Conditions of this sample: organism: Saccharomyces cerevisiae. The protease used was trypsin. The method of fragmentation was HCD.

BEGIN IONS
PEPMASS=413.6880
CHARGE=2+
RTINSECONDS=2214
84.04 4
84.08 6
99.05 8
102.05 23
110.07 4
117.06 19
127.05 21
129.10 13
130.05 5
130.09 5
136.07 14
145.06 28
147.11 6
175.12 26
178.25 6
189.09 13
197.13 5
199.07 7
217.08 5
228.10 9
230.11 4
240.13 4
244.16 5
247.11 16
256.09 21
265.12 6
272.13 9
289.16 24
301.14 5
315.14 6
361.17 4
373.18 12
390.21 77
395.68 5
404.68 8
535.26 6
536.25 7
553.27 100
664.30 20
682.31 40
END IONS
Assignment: GSEYTNR [confident]
Modifications: none
Formula: C33H51N11O14
Error: -0.3 ppm
Matched intensity: 83%
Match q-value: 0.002
Observed mass: 825.361 Da
Order not shown by the fragments: G1-S2
Peak annotations: 553.27: y4 | 390.21: y3 | 682.31: y5 | 145.06: b2 | 175.12: y1 | 289.16: y2 | 102.05: E immonium | 256.09: b3-H2O | 127.05: b2-H2O | 664.30: y5-H2O | 117.06: a2 | 247.11: YT-H2O internal | 136.07: Y immonium | 189.09: SE-CO internal | 373.18: y3-NH3 | 272.13: y2-NH3 | 404.68: precursor-H2O^2 | 199.07: SE-H2O internal | 265.12: YT internal | 535.26: y4-H2O | 217.08: SE internal | 84.04: E-H2O immonium